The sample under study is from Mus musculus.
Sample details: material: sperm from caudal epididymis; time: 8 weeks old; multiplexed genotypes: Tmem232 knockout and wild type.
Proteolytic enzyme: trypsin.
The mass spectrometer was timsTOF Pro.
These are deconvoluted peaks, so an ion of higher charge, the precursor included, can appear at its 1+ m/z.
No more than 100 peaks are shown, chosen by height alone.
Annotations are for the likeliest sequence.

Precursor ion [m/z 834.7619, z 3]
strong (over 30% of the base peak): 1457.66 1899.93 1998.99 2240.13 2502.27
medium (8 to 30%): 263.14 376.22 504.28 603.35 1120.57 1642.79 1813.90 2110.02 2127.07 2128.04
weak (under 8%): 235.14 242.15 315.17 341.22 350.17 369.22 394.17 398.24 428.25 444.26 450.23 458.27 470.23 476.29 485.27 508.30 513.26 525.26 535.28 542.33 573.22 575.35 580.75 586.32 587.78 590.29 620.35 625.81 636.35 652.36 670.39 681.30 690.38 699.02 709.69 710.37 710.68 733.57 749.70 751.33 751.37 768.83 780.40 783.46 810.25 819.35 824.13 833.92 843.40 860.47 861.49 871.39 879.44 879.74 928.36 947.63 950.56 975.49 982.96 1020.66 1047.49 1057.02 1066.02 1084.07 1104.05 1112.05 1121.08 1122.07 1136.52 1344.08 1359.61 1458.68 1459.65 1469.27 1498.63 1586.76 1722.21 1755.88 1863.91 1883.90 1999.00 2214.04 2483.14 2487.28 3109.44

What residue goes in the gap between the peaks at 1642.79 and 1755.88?
The two peaks differ by 113.09; this matches leucine or isoleucine (L/I), residue mass 113.08.

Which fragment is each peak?
y3 = 394.17, y5 = 590.29, y8 = 975.49, y12 = 1457.66, y14 = 1642.79, y15 = 1755.88, y17 = 1899.93, y18 = 1998.99, y19 = 2127.07, y19+++ = 709.69, y20 = 2240.13, y20++ = 1120.57, y21+++ = 780.40, b2 = 263.14, b3 = 376.22, b4 = 504.28, b5 = 603.35, b6 = 690.38, b8 = 860.47, b12++ = 620.35, y19-NH3 = 2110.02, y20-NH3++ = 1112.05, b5-NH3 = 586.32, a2 = 235.14, a4 = 476.29, a5 = 575.35, precursor = 2502.27, internal LQ = 242.15, internal LQVS = 428.25

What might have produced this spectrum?
YVLQVSGLGKPPQC(cam)PKC(cam)PVC(cam)SK
Confidence: 99%